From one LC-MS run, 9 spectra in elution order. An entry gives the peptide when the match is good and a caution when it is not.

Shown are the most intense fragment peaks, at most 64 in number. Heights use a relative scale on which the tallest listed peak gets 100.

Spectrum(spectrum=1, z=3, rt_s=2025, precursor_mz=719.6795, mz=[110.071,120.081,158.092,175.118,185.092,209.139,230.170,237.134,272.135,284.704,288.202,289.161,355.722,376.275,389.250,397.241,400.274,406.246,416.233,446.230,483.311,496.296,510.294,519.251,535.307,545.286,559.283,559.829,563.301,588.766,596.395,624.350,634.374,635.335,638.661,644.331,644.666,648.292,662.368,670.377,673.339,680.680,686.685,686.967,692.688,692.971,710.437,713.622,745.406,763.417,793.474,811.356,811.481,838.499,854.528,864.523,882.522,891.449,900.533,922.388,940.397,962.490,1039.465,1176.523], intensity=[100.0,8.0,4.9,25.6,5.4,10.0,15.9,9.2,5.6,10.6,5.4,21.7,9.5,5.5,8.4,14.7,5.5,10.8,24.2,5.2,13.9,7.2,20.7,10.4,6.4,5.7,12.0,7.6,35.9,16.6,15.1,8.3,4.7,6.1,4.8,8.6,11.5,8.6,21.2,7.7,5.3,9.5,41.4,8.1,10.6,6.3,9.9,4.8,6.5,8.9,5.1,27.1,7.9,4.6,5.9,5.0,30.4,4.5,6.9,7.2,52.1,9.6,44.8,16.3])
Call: [TMT6plex]-GIT[Phospho]INTAHVEYETENR at M+1, probability 99%
Theoretical neutral mass: 2155.0150 Da
Matched intensity: 65%
Cleavages seen: 9 of 15
Protein's organism: Clostridium acetobutylicum
Annotation:
110.07	immonium H
158.09	y1-NH3
175.12	y1
209.14	internal HV-CO
230.17	cleaved tag
237.13	internal HV
272.14	y2-NH3
289.16	y2
400.27	b2
483.31	b3-H3PO4
510.29	b8-H3PO4 2+
519.25	y4
559.28	b8 2+
559.83	b9-H3PO4 2+
588.77	y9 2+
596.40	b4-H3PO4
624.35	b10-H3PO4 2+
648.29	y5
673.34	b10 2+
686.69	prec-H3PO4 3+
710.44	b5-H3PO4
811.36	y6
811.48	b6-H3PO4
882.52	b7-H3PO4
891.45	b6-H2O
922.39	y7-H2O
940.40	y7
962.49	b7-H2O
1039.47	y8
1176.52	y9

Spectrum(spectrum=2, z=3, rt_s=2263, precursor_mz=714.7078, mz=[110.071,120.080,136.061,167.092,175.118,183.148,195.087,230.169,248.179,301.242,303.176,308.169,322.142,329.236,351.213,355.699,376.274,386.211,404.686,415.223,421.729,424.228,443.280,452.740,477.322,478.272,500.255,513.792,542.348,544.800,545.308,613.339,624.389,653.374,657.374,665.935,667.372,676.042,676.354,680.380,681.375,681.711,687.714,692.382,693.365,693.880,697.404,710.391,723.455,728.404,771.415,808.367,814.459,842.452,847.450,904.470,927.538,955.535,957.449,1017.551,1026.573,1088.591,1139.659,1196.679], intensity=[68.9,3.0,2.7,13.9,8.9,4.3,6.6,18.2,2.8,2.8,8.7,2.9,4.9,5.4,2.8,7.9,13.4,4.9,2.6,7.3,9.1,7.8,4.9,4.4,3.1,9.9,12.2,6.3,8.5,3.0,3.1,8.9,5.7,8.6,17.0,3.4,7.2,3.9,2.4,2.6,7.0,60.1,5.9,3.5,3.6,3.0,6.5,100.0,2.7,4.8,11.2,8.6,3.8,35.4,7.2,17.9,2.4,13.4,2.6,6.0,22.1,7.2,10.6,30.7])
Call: [TMT6plex]-VNVN[Deamidated]GGAIALGHPIGAS[Phospho]GAR at M+1, probability 90%
Theoretical neutral mass: 2140.0993 Da
Matched intensity: 80%
Cleavages seen: 13 of 19
Annotation:
110.07	immonium H
167.09	internal GH-CO
175.12	y1
195.09	internal GH
230.17	cleaved tag
301.24	a1
303.18	y3
308.17	internal LGH
329.24	b1
355.70	y8-H3PO4 2+
404.69	y8 2+
424.23	y9-H3PO4 2+
443.28	b2
452.74	y10-H3PO4 2+
500.26	y6-H3PO4
542.35	b3
544.80	y12-H3PO4 2+
613.34	y7-H3PO4
657.37	b4
667.37	b12 2+
681.71	prec-H3PO4 3+
693.88	y16-H3PO4 2+
710.39	y8-H3PO4
771.42	b6
808.37	y8
814.46	a7
842.45	b7
847.45	y9-H3PO4
904.47	y10-H3PO4
927.54	a8
955.54	b8
1017.55	y11-H3PO4
1026.57	b9
1088.59	y12-H3PO4
1139.66	b10
1196.68	b11

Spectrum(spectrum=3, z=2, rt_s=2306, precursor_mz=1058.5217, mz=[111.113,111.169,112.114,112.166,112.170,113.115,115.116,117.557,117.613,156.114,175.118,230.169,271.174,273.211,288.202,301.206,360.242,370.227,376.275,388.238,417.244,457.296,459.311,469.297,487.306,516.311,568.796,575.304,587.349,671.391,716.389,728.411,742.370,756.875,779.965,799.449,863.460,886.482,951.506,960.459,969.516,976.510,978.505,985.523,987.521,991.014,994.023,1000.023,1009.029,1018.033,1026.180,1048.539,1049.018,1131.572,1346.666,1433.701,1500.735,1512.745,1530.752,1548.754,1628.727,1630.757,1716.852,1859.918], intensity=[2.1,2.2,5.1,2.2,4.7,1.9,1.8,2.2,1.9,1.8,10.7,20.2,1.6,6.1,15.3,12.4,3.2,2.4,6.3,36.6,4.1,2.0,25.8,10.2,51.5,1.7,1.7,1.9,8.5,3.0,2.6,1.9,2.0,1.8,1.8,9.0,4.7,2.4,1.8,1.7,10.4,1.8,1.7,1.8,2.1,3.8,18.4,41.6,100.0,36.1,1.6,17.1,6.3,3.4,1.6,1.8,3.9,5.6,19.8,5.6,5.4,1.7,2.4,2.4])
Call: [TMT6plex]-ASVPSGAST[Phospho]GQFEAVELR at M+1, probability 98%
Theoretical neutral mass: 2114.0248 Da
Matched intensity: 70%
Cleavages seen: 15 of 17
Protein's organism: Clostridium acetobutylicum
Annotation:
175.12	y1
230.17	cleaved tag
271.17	y2-NH3
273.21	a1
288.20	y2
301.21	b1
360.24	a2
370.23	b2-H2O
388.24	b2
417.24	y3
459.31	a3
469.30	b3-H2O
487.31	b3
516.31	y4
587.35	y5
671.39	b5
716.39	y6
728.41	b6
799.45	b7
863.46	y7
886.48	b8
969.52	b9-H3PO4
1009.03	prec-H3PO4 2+
1048.54	y9
1049.02	prec-H2O 2+
1131.57	y10-H3PO4
1346.67	y13-H3PO4
1433.70	y14-H3PO4
1530.75	y15-H3PO4
1628.73	y15
1716.85	y17-H3PO4

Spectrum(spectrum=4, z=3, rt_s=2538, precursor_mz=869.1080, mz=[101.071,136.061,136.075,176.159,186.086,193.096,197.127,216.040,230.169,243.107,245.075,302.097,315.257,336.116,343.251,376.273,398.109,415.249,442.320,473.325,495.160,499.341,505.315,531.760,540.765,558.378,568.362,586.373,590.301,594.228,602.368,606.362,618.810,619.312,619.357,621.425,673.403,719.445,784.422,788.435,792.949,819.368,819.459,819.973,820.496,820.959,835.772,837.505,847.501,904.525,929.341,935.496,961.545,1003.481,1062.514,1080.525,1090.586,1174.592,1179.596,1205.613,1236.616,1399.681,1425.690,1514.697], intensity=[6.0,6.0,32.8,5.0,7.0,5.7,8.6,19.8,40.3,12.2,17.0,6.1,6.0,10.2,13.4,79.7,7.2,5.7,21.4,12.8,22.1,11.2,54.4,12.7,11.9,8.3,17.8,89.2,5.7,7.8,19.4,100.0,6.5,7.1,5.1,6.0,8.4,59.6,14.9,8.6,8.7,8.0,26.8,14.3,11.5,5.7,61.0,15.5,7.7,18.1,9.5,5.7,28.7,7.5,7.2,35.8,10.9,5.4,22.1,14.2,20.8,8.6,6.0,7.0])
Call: [TMT6plex]-LVGSPPGY[Phospho]VGYDEGGQLTEK[TMT6plex] at M+1, probability 99%
Theoretical neutral mass: 2603.2926 Da
Matched intensity: 74%
Cleavages seen: 17 of 19
Protein's organism: Clostridium acetobutylicum
Annotation:
101.07	immonium Q
136.08	immonium Y
186.09	internal GQ
216.04	immonium Y(ph)
230.17	cleaved tag
243.11	internal GGQ
245.08	internal DE
302.10	internal DEG
315.26	a1
336.12	internal GYD
343.25	b1
376.27	y1
398.11	internal PGY[Phospho]
415.25	y5-H2O 2+
442.32	b2
495.16	internal PPGY[Phospho]
499.34	b3
505.32	y2
558.38	a4
568.36	b4-H2O
586.37	b4
594.23	internal PPGY[Phospho]V
606.36	y3
719.45	y4
837.51	b7
847.50	y5
904.53	y6
961.55	y7
1062.51	b8-H2O
1080.53	b8
1090.59	y8
1179.60	b9
1205.61	y9
1236.62	b10
1399.68	b11
1425.69	y11
1514.70	b12

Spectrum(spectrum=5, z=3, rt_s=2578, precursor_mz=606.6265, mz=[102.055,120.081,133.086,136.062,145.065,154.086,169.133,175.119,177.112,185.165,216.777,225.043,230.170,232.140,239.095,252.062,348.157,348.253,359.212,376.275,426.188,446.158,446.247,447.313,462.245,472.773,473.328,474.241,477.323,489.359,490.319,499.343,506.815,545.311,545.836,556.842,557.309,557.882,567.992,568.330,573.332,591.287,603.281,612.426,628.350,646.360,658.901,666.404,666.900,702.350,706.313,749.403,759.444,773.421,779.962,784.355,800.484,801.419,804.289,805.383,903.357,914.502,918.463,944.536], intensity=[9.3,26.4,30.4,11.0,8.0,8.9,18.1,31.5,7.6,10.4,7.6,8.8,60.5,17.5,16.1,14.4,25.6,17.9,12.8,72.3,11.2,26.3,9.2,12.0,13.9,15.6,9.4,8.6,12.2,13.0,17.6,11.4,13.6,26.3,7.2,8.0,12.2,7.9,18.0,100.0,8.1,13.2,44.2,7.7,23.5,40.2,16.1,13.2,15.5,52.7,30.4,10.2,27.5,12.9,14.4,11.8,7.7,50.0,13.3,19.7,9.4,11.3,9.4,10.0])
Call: [TMT6plex]-EDEVVIVDEFT[Phospho]GR at M+1, probability 99%
Theoretical neutral mass: 1815.8495 Da
Matched intensity: 37%
Cleavages seen: 9 of 12
Protein's organism: Clostridium acetobutylicum
Annotation:
102.06	immonium E
120.08	immonium F
175.12	y1
230.17	cleaved tag
232.14	y2
359.21	b1
446.25	a2
462.25	y4-H3PO4
474.24	b2
591.29	y5-H3PO4
603.28	b3
702.35	b4
706.31	y6-H3PO4
773.42	a5
801.42	b5
804.29	y6
805.38	y7-H3PO4
903.36	y7
914.50	b6
918.46	y8-H3PO4

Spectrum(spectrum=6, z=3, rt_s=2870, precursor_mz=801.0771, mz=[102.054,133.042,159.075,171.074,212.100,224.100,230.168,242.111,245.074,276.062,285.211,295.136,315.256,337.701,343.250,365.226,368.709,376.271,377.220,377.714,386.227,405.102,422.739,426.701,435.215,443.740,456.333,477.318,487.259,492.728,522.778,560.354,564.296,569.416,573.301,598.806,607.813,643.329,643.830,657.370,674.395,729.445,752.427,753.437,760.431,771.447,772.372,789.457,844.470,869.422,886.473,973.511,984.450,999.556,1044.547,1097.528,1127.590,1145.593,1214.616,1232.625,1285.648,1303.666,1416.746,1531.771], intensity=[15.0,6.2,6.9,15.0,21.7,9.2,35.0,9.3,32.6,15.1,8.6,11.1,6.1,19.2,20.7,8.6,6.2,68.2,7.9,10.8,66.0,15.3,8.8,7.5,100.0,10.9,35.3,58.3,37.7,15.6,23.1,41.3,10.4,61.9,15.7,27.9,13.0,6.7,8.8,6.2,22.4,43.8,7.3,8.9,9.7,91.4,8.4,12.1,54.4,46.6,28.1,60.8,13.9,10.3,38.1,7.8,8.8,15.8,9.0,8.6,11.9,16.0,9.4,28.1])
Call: [TMT6plex]-ILLC[Carbamidomethyl]DEATSALDPNT[Phospho]TK[TMT6plex] at M+1, probability 95%
Theoretical neutral mass: 2399.2061 Da
Matched intensity: 81%
Cleavages seen: 15 of 16
Protein's organism: Clostridium acetobutylicum
Annotation:
102.05	immonium E
133.04	immonium C(cam)
159.08	internal SA
212.10	internal PN
230.17	cleaved tag
245.07	internal DE
276.06	internal C[Carbamidomethyl]D
315.26	a1
337.70	y4-H3PO4 2+
343.25	b1
376.27	y1
386.23	y5-H3PO4 2+
405.10	internal C[Carbamidomethyl]DE
426.70	y5-NH3 2+
435.22	y5 2+
443.74	y6-H3PO4 2+
456.33	b2
477.32	y2
492.73	y6 2+
560.35	y3-H3PO4
569.42	b3
674.40	y4-H3PO4
729.45	b4
771.45	y5-H3PO4
772.37	y4
844.47	b5
869.42	y5
886.47	y6-H3PO4
973.51	b6
984.45	y6
999.56	y7-H3PO4
1044.55	b7
1097.53	y7
1127.59	b8-H2O
1145.59	b8
1214.62	b9-H2O
1232.63	b9
1285.65	b10-H2O
1303.67	b10
1416.75	b11
1531.77	b12

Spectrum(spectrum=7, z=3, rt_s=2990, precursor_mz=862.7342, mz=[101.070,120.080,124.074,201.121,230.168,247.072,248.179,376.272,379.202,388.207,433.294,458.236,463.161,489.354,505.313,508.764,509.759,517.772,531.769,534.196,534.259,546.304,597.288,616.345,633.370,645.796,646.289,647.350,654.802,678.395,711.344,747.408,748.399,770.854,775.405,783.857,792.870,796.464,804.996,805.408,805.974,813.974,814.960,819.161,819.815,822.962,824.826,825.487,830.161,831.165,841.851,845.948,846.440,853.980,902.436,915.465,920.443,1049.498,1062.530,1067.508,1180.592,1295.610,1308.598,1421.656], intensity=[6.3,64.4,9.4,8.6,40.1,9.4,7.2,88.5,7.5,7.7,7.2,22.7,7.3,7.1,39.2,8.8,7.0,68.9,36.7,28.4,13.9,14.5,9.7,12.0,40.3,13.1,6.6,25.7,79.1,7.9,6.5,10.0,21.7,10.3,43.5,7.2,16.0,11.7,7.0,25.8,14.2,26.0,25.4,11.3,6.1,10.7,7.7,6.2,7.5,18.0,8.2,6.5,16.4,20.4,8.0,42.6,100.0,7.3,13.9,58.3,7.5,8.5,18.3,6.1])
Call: [TMT6plex]-GTTGTQAS[Phospho]FMDLFN[Deamidated]GDQEK[TMT6plex], probability 90%
Theoretical neutral mass: 2585.1762 Da
Precursor error: +1.7 ppm
Matched intensity: 56%
Cleavages seen: 13 of 18
Protein's organism: Clostridium acetobutylicum
Annotation:
101.07	immonium Q
120.08	immonium F
230.17	cleaved tag
247.07	internal MD
376.27	y1
505.31	y2
534.26	y7 2+
546.30	b4
616.35	y3-NH3
633.37	y3
647.35	b5
747.41	a6
748.40	y4
775.41	b6
805.41	y5
846.44	b7
902.44	y6-H2O
915.47	b8-H3PO4
920.44	y6
1049.50	y7-H2O
1062.53	b9-H3PO4
1067.51	y7
1180.59	y8
1295.61	y9
1308.60	b11-H3PO4

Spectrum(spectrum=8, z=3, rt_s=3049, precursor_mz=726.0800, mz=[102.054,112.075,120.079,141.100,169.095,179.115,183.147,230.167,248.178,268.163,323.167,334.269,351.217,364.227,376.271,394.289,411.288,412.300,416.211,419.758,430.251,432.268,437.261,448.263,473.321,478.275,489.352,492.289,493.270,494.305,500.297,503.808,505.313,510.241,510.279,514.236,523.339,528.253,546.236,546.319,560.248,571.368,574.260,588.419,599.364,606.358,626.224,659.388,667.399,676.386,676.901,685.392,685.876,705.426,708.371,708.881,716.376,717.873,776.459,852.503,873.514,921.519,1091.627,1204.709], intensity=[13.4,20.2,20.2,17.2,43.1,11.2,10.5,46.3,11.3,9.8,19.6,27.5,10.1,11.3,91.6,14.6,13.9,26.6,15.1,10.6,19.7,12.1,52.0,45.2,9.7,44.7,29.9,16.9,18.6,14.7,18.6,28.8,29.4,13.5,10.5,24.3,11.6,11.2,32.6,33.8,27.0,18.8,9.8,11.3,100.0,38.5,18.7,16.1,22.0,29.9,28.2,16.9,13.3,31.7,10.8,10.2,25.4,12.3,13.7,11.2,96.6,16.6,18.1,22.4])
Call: [TMT6plex]-GVNVPGVS[Phospho]IGLPAVTEK[TMT6plex] at M+1, probability 99%
Theoretical neutral mass: 2174.2118 Da
Matched intensity: 41%
Cleavages seen: 9 of 16
Protein's organism: Clostridium acetobutylicum
Annotation:
102.05	immonium E
230.17	cleaved tag
268.16	internal GLP
376.27	y1
437.26	y6 2+
500.30	b3
505.31	y2
571.37	a4
599.36	b4
606.36	y3
705.43	y4
776.46	y5
852.50	b7
873.51	y6
921.52	b8-H3PO4
1091.63	b10-H3PO4
1204.71	b11-H3PO4

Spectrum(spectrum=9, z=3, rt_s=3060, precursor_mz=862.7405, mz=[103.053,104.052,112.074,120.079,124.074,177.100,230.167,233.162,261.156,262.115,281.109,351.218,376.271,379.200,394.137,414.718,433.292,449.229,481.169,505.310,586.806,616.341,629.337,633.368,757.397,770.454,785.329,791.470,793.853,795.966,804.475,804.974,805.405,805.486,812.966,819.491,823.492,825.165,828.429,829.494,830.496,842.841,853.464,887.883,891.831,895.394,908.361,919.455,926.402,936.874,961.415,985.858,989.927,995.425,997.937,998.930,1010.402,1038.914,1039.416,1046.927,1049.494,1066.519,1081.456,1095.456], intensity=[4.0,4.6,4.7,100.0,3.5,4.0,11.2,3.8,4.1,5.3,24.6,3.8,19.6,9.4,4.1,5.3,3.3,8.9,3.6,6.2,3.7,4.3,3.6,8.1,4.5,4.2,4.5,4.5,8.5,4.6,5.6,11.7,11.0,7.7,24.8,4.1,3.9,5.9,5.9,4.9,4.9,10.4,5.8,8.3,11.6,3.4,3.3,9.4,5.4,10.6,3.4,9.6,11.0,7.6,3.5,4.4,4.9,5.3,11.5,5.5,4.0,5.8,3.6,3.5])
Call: [TMT6plex]-GTTGT[Phospho]QASFMDLFNGDQEK[TMT6plex] at M+1, probability 55% / [TMT6plex]-GTT[Phospho]GTQASFMDLFNGDQEK[TMT6plex] at M+1, probability 20% / [TMT6plex]-GT[Phospho]TGTQASFMDLFNGDQEK[TMT6plex] at M+1, probability 15%
Protein's organism: Clostridium acetobutylicum
Annotation (first sequence):
104.05	immonium M
120.08	immonium F
230.17	cleaved tag
376.27	y1
394.14	internal FMD
481.17	internal SFMD
505.31	y2
616.34	y3-NH3
629.34	b5-H3PO4
633.37	y3
757.40	b6-H3PO4
828.43	b7-H3PO4
919.46	y6
926.40	b7
995.43	b8-H2O
1049.49	y7-NH3
1066.52	y7

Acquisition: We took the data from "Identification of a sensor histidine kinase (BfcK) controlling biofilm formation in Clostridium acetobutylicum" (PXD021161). Taxonomy: Clostridium acetobutylicum. The sample: medium: P2 fermentation medium. Digest: trypsin. The mass spectrometer used was Q Exactive, with HCD as the fragmentation method.